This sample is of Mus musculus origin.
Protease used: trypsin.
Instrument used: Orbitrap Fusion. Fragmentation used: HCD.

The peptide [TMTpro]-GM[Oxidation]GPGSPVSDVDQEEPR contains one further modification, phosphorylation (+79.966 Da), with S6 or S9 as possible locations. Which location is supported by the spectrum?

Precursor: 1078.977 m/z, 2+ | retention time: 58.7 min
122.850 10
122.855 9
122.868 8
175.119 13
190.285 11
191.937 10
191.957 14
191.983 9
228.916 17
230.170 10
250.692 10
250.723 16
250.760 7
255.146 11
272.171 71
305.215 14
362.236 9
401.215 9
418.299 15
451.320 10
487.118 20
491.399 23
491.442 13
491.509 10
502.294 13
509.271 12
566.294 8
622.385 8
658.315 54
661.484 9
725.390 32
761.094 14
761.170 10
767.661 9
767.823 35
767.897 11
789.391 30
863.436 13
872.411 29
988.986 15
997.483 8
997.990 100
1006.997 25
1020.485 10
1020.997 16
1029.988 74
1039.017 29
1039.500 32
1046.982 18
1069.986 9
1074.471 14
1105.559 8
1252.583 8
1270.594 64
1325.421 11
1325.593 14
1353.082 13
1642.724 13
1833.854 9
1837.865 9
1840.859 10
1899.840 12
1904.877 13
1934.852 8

site: S6 | peptide: [TMTpro]-GM[Oxidation]GPGS[Phospho]PVSDVDQEEPR. The observation of y9 at 1074.471 and y11 at 1270.594 is consistent with S6 and inconsistent with S9.

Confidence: secure
Matched peaks: 175.119 is y1; 255.146 is y2-NH3; 272.171 is y2; 305.215 is tag ion; 362.236 is b1; 401.215 is y3; 502.294 is b3-CH4SO; 509.271 is b2; 566.294 is b3; 658.315 is y5; 789.391 is b6-H3PO4; 872.411 is y7; 1029.988 is precursor-H3PO4++; 1046.982 is precursor-CH4SO++; 1074.471 is y9; 1252.583 is y11-H2O; 1270.594 is y11